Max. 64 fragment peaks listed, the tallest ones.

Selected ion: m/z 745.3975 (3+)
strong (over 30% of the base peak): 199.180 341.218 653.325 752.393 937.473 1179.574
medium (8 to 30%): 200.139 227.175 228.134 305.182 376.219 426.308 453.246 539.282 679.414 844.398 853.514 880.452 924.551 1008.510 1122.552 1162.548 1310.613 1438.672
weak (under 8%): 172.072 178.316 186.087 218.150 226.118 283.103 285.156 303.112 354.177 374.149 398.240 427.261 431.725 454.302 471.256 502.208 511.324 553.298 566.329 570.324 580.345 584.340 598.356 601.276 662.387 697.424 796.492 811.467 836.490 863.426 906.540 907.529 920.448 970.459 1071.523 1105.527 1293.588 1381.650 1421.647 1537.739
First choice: IINIGSVVGAMGNAGQVNYASAK (prob. 0.90)
Calculated mass: 2233.1525 Da | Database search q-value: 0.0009 | Precursor neutral mass: 2233.171 Da | Order taken from the database: A22-K23
Annotation: 172.072: internal-GN, 186.087: internal-NA, 199.180: a2, 200.139: y2-18, 218.150: y2, 227.175: b2, 228.134: internal-IN, 285.156: internal-NIG, 303.112: internal-MGN, 305.182: y3, 341.218: b3, 374.149: internal-AMGN, 376.219: y4, 398.240: internal-INIG, 426.308: a4, 431.725: y8-18^2, 454.302: b4, 511.324: b5, 539.282: y5, 580.345: b6-18, 598.356: b6, 653.325: y6, 679.414: b7-18, 697.424: b7, 752.393: y7, 796.492: b8, 836.490: b9-17, 853.514: b9, 863.426: y8-17, 880.452: y8, 906.540: b10-18, 907.529: b10-17, 920.448: y9-17, 924.551: b10, 937.473: y9, 1008.510: y10, 1105.527: y11-17, 1122.552: y11, 1162.548: y12-17, 1179.574: y12, 1293.588: y13-17, 1310.613: y13, 1381.650: y14, 1421.647: y15-17, 1438.672: y15, 1537.739: y16

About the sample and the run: The sample: organism: Homo sapiens; method: Orbitrap Fusion Lumos, trypsin digest, EThcD. The digesting enzyme was trypsin. Fragmentation used: HCD.